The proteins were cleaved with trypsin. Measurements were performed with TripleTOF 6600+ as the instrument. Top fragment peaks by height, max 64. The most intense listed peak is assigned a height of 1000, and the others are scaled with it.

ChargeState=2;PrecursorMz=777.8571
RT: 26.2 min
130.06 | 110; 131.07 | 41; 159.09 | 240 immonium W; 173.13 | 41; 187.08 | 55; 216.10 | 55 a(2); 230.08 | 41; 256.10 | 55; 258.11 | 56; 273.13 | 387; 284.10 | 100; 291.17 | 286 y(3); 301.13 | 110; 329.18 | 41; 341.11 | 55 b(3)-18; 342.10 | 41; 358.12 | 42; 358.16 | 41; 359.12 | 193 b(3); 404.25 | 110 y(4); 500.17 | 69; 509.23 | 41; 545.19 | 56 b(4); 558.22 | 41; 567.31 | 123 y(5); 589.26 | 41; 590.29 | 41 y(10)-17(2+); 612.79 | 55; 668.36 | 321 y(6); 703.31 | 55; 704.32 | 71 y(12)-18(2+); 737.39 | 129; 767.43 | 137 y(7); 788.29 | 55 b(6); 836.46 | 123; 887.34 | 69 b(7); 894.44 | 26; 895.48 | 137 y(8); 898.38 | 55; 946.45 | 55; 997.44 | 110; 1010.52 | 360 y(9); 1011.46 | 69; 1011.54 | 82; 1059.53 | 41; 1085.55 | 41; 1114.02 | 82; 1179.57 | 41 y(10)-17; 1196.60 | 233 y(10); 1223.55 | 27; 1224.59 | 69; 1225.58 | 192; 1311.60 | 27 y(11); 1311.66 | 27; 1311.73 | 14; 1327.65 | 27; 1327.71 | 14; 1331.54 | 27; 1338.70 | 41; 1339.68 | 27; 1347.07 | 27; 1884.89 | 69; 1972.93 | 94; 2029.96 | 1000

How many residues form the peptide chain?
Residue count: 13.

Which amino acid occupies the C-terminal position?
K, lysine.

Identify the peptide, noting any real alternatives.
#1 (+42.01)-SNDWDQVTYIGSK [very strong, 99%]

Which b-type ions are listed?
b3, b4, b6 and b7.

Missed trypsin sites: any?
No site was missed.